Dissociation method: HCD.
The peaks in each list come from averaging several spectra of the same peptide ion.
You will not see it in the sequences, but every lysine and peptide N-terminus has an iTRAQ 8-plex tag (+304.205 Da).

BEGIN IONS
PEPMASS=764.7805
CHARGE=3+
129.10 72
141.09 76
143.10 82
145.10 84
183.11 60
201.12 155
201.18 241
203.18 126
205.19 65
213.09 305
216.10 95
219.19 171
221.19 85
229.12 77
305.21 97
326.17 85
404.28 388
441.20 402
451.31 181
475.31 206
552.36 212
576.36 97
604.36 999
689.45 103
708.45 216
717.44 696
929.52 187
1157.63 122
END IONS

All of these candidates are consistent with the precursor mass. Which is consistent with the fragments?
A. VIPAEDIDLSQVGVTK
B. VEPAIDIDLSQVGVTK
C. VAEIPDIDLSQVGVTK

C; VAEIPDIDLSQVGVTK.

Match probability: 99%
Explained peaks:
m/z 183.11: internal LS-H2O
m/z 201.12: internal LS
m/z 213.09: internal PD
m/z 216.10: internal SQ
m/z 229.12: internal DI
m/z 305.21: intact tag
m/z 326.17: internal IPD
m/z 404.28: b1
m/z 441.20: internal PDID
m/z 451.31: y1
m/z 475.31: b2
m/z 552.36: y2
m/z 576.36: a3
m/z 604.36: b3
m/z 689.45: a4
m/z 708.45: y4
m/z 717.44: b4
m/z 929.52: b6
m/z 1157.63: b8